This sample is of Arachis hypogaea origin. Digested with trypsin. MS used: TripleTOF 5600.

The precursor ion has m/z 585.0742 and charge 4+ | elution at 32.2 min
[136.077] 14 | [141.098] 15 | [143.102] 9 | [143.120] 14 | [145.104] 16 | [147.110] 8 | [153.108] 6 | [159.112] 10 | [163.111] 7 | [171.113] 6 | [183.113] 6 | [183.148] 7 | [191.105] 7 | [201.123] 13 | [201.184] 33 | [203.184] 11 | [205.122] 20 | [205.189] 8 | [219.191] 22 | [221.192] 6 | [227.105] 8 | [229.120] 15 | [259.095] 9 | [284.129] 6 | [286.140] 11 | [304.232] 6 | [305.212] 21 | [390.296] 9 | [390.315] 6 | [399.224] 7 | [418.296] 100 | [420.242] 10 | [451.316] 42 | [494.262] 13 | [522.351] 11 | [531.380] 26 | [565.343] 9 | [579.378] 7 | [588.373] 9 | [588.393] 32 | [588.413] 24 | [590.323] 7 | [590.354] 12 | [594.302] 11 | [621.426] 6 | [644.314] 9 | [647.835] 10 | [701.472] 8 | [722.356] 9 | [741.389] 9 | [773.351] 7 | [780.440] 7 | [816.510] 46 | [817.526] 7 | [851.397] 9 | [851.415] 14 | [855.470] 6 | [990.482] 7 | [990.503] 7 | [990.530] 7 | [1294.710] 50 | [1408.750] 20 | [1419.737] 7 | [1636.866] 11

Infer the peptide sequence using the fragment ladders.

Precursor (4+) at m/z 585.0742: neutral mass 2336.268 Da.

Starting from water plus a proton (19.018), the y series reads from the C-terminus:
y1 451.316: +432.298 = K(+304.21)
y2 522.351: +71.035 = A
y4 780.440: +258.089 = tentatively E + E
y 1294.710: +514.270 = a gap of unknown composition
y 1408.750: +114.040 = N
y 1636.866: +228.116 = maybe D + L/I, or E + V; order not shown
MH+ exceeds the last y ion by 700.41, corresponding to a gap of unknown composition

b series, N-terminal residue first, counted from a proton (1.007):
b1 418.296: +417.289 = L/I with the terminal +304.21
b2 531.380: +113.084 = L/I
b3 588.393: +57.013 = G
b5 816.510: +228.117 = maybe D + L/I, or E + V; order not shown

Joining the ladders at b 588.393 and y 1636.866: 113.02 = L/I
Joining the ladders at b 816.510 and y 1636.866: 115.09 = D
Joining the ladders at b 816.510 and y 1408.750: 113.02 = L/I

The steps fix [+304.2054]-LLGLDLN<gap 514.270><gap 258.089>AK[+304.2054], where a mass stands for residues that they leave open. L = Leu or Ile.

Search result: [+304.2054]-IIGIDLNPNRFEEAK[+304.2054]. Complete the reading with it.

The gap of 514.270 is PNRF, calculated 514.265.
The gap of 258.089 is EE, calculated 258.085.
Its calculated mass is 2336.331 Da, and the precursor gives 2336.268.

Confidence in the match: 99%
Peaks accounted for:
418.30 b1
1294.71 y8
816.51 b5
451.32 y1
588.39 b3
531.38 b2
305.21 whole tag
1408.75 y9
286.14 internal-GID
522.35 y2
1636.87 y11
644.31 internal-PNRFE
390.30 a1
399.22 internal-IGID
773.35 internal-PNRFEE
590.32 y7-H2O++
780.44 y4